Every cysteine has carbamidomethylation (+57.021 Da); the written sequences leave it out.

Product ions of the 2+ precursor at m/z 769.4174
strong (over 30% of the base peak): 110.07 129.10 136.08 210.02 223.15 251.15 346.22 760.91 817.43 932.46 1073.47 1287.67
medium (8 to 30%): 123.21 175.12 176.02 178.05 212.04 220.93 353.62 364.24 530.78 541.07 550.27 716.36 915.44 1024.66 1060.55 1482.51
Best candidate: HILNKN[+0.9840]GGVMAVGAR
Conf.: 90%
Next best: none close
Chemical formula: C65H112N22O19S
Monoisotopic mass: 1536.8195 Da
Error: +0.5 ppm
Source protein: Translational activator of cytochrome c oxidase 1 (TACO1, Q9BSH4)
Position in protein: 166-180
Taxon: Homo sapiens
Residues the ladder does not order: H1-I2, G7-A14
Fragment matches: y_1 at 175.12, y_9 at 817.43, y_10 at 932.46, y_11 at 1060.55, y_11^2 at 530.78, y_13 at 1287.67, b_2 at 251.15, b_3 at 364.24, y_10-17 at 915.44, b_3-18 at 346.22, a_2 at 223.15, parent-17^2 at 760.91, imm(H) at 110.07

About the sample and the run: Species in the dataset: Homo sapiens and Mus musculus. Proteolytic enzyme: trypsin. Data acquired on Q Exactive.